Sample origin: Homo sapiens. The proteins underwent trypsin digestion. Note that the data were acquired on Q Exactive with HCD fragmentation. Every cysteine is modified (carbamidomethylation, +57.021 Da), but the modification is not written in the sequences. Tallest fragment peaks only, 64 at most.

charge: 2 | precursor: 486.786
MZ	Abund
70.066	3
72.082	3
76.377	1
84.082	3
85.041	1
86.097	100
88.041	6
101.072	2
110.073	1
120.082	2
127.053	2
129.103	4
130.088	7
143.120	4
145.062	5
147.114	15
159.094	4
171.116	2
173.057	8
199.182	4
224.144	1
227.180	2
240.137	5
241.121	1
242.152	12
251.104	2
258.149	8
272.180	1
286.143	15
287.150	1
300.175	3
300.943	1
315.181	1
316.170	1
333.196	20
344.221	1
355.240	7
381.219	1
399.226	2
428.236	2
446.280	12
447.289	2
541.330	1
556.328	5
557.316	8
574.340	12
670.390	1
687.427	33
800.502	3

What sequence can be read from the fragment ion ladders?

Neutral mass 971.557 Da (precursor m/z 486.786, 2+).

The y-ion series, read from the C-terminus, with a start of 19.018 (water plus a proton):
y1 147.114: +128.096 = K
y2 333.196: +186.082 = W
y3 446.280: +113.084 = L/I
y4 574.340: +128.060 = Q
y5 687.427: +113.087 = L/I
y6 800.502: +113.075 = L/I
Final y -> MH+: 172.06 = possibly D + G (order not shown)

The b ladder begins at 1.007 (a proton) and is read from the N-terminus:
b2 173.057: +172.050 = possibly D + G (order not shown)
b3 286.143: +113.086 = L/I
b4 399.226: +113.083 = L/I

Partial sequence: {172.050}LLQLWK. Mass does not tell L from I, so L stands for either.

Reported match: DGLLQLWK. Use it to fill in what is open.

172.050: DG, 172.048 by calculation
The whole peptide comes to 971.544 Da, against 971.557 measured.

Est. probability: 99%
Peak labels: 84.082 is Imm-K-NH3, 86.097 is Imm-L/I, 88.041 is a1, 101.072 is Imm-Q, 129.103 is y1-H2O, 130.088 is y1-NH3, 143.120 is internal GL-CO, 145.062 is a2, 147.114 is y1, 159.094 is Imm-W, 171.116 is internal GL, 173.057 is b2, 199.182 is internal LL-CO, 227.180 is internal LL, 242.152 is internal LQ, 258.149 is a3, 272.180 is internal LW-CO, 286.143 is b3, 300.175 is internal LW, 316.170 is y2-NH3, 333.196 is y2, 344.221 is y5^2, 355.240 is internal LLQ, 381.219 is b4-H2O, 399.226 is b4, 428.236 is internal QLW, 446.280 is y3, 556.328 is y4-H2O, 557.316 is y4-NH3, 574.340 is y4, 687.427 is y5, 800.502 is y6